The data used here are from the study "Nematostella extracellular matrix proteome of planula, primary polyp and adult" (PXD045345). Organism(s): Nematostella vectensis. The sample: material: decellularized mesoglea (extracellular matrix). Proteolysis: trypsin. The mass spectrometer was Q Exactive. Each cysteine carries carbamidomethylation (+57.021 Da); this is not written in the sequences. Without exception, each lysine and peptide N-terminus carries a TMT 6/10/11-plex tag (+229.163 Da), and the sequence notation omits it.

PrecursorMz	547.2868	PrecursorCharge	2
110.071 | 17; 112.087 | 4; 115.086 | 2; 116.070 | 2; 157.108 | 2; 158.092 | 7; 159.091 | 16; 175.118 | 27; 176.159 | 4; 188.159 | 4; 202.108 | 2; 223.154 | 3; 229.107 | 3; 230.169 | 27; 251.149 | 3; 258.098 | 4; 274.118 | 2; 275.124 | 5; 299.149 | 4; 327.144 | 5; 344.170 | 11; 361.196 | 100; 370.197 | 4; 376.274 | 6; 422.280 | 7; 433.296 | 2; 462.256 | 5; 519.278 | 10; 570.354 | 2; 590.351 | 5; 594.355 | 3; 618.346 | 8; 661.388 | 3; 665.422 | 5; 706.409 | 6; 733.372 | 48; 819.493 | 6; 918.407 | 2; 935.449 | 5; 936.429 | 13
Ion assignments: 175.12 y1 | 361.20 y2 | 462.26 b2 | 519.28 b3 | 618.35 b4 | 733.37 b5 | 157.11 y1-H2O | 158.09 y1-NH3 | 344.17 y2-NH3 | 590.35 a4 | 112.09 imm(R-NH3) | 159.09 imm(W) | 230.17 tag ion
First choice: MTGVDWR
ID confidence: 90%
Modified residues: only the fixed ones | Calculated mass: 1092.5589 Da | Intensity explained: 69% | Backbone bonds with an ion: 5 of 6 | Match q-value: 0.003 | Protein's organism: Nematostella vectensis